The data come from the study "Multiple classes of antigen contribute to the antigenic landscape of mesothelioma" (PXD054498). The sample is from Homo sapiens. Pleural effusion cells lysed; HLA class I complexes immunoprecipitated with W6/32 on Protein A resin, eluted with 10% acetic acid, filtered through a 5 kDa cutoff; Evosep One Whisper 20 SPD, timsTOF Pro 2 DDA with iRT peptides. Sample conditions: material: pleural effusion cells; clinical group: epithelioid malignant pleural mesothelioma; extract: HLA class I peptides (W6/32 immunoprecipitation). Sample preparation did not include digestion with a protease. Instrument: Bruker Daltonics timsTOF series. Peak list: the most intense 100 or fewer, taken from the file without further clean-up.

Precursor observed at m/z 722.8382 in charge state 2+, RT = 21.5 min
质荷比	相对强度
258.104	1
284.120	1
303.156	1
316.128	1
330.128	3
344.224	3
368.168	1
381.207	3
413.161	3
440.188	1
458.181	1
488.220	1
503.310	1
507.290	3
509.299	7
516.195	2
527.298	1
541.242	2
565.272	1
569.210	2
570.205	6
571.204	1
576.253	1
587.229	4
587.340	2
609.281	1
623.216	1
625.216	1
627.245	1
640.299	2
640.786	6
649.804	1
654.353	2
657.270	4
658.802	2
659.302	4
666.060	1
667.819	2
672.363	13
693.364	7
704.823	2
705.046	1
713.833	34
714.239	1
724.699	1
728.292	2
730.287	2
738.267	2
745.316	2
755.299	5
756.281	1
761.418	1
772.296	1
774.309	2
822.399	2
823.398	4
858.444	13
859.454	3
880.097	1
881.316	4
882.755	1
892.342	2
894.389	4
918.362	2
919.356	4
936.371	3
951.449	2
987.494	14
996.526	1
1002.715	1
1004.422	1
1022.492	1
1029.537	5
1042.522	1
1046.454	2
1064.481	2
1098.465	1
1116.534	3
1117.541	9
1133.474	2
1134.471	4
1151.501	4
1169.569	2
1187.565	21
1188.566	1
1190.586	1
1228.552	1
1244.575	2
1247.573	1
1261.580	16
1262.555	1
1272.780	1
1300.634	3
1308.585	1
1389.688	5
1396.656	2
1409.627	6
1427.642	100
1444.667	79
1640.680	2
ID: QEAEEWYKSKF (very strong, 99%)
Modified residues: none
Molecular formula: C67H93N15O21
Theoretical neutral mass: 1443.6670 Da
Cleavages seen: 10 of 10
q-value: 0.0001
Source protein: Vimentin (VIM, P08670)
Species: Homo sapiens
Order not fixed by the main ion series: none
Annotated peaks:
- b2+, 258.10
- internal EAE, 330.13
- internal KSK, 344.22
- y3+, 381.21
- b4-H2O+, 440.19
- b4+, 458.18
- internal YKSK, 507.29
- y4+, 509.30
- internal WYKS, 565.27
- b5-H2O+, 569.21
- b5-NH3+, 570.21
- b5-NH3+ M+1, 571.20
- b9++, 576.25
- b5+, 587.23
- b10++, 640.30
- y10-H2O++, 649.80
- y5-H2O+, 654.35
- y10++, 658.80
- y5+, 672.36
- p-H2O++, 713.83
- b6-H2O+, 755.30
- b6-NH3+, 756.28
- y6+, 858.44
- y6+ M+1, 859.45
- b7-H2O+, 918.36
- b7-NH3+, 919.36
- b7+, 936.37
- y7+, 987.49
- b8-H2O+, 1046.45
- b8+, 1064.48
- y8+, 1116.53
- b9-H2O+, 1133.47
- b9-NH3+, 1134.47
- b9+, 1151.50
- y9-H2O+, 1169.57
- y9+, 1187.57
- y9+ M+1, 1188.57
- b10-H2O+, 1261.58
- b10-NH3+, 1262.56
- p+, 1444.67